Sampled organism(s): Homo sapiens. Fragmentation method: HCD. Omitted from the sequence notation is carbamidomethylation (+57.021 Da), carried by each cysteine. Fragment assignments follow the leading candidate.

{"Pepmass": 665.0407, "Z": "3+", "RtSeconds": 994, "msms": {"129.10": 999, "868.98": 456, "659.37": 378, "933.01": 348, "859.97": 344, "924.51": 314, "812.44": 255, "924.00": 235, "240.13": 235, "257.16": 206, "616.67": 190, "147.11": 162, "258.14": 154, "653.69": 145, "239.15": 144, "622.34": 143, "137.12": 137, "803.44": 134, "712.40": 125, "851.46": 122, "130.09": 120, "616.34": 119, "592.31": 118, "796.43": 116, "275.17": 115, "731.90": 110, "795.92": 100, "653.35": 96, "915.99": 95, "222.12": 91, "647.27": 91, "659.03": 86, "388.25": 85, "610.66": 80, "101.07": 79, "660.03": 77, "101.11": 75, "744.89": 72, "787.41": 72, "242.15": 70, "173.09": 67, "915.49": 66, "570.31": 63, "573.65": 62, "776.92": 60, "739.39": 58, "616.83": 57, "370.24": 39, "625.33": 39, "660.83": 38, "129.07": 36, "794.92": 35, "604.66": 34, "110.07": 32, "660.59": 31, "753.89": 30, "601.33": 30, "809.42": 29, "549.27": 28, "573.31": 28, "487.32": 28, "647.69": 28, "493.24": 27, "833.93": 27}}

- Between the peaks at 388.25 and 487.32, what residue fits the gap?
  Gap of 99.07 observed, consistent with residue mass 99.07 for valine (V).

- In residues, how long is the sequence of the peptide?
  It has 16 residues.

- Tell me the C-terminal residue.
  K (lysine).

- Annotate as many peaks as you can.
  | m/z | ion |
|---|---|
| 147.11 | y1+ +K |
| 275.17 | y2+ +Q |
| 388.25 | y3+ +L |
| 487.32 | y4+ +V |
| 712.40 | y11++ |
| 776.92 | y12++ +E |
| 812.44 | y13++ +A |
| 868.98 | y14++ +L |
| 933.01 | y15++ +Q |
| 622.34 | y15+++ |
| 257.16 | b2+ +KQ |
| 370.24 | b3+ +L |
| 570.31 | b5+ +AE |
| 625.33 | b10++ |
| 753.89 | b12++ +KE |
| 803.44 | b13++ +V |
| 859.97 | b14++ +L |
| 924.00 | b15++ +Q |
| 129.10 | y1-H2O+ |
| 130.09 | y1-NH3+ |
| 258.14 | y2-NH3+ |
| 924.51 | y15-NH3++ |
| 239.15 | b2-H2O+ |
| 240.13 | b2-NH3+ |
| 616.83 | b10-NH3++ |
| 744.89 | b12-H2O++ |
| 794.92 | b13-NH3++ |
| 851.46 | b14-NH3++ |
| 915.49 | b15-NH3++ |
| 101.11 | a1+ |
| 659.03 | precursor-H2O+++ |
| 659.37 | precursor-NH3+++ |
| 242.15 | int(QL) |
| 101.07 | imm(Q) |
| 110.07 | imm(H) |
| 915.99 | b15-NH3++ iso1 |

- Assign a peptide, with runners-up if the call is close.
  KQLAEKREHEKEVLQK, 99%